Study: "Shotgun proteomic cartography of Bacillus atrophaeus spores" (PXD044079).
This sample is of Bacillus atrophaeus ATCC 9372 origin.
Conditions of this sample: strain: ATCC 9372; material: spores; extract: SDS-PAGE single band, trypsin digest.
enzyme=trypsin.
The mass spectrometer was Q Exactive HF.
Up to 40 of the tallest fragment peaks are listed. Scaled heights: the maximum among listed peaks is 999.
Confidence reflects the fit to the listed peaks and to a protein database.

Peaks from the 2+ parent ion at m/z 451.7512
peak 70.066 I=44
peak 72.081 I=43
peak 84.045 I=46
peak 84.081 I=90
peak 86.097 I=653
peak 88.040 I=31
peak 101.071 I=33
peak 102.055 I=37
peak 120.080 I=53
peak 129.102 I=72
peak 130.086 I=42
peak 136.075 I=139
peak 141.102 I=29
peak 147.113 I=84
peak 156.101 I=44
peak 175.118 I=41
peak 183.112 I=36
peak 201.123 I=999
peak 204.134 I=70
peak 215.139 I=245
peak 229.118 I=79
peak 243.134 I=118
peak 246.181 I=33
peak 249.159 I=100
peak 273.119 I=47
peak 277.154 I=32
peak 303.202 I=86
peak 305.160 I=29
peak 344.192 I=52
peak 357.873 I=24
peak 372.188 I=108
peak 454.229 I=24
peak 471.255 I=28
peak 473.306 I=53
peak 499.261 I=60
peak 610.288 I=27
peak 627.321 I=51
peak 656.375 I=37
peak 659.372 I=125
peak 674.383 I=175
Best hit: DIGTNVVGK
Conf.: probable
Modified residues: none
Molecular formula: C38H67N11O14
Share of listed intensity explained: 64%
Observed mass: 901.488 Da
Residues whose order the peaks leave open: D1-I2, G3-V6
Fragment ions:
peak 70.066 I=44 "?"
peak 72.081 I=43 "imm V"
peak 84.045 I=46 "?"
peak 84.081 I=90 "imm K-17"
peak 86.097 I=653 "imm L/I"
peak 88.040 I=31 "a1"
peak 101.071 I=33 "?"
peak 102.055 I=37 "?"
peak 120.080 I=53 "?"
peak 129.102 I=72 "y1-18"
peak 130.086 I=42 "y1-17"
peak 136.075 I=139 "?"
peak 141.102 I=29 "?"
peak 147.113 I=84 "y1"
peak 156.101 I=44 "?"
peak 175.118 I=41 "?"
peak 183.112 I=36 "?"
peak 201.123 I=999 "a2"
peak 204.134 I=70 "y2"
peak 215.139 I=245 "?"
peak 229.118 I=79 "b2"
peak 243.134 I=118 "?"
peak 246.181 I=33 "?"
peak 249.159 I=100 "?"
peak 273.119 I=47 "internal GTN"
peak 277.154 I=32 "?"
peak 303.202 I=86 "y3"
peak 305.160 I=29 "?"
peak 344.192 I=52 "?"
peak 357.873 I=24 "?"
peak 372.188 I=108 "internal GTNV"
peak 454.229 I=24 "?"
peak 471.255 I=28 "?"
peak 473.306 I=53 "?"
peak 499.261 I=60 "?"
peak 610.288 I=27 "?"
peak 627.321 I=51 "?"
peak 656.375 I=37 "y7-18"
peak 659.372 I=125 "?"
peak 674.383 I=175 "y7"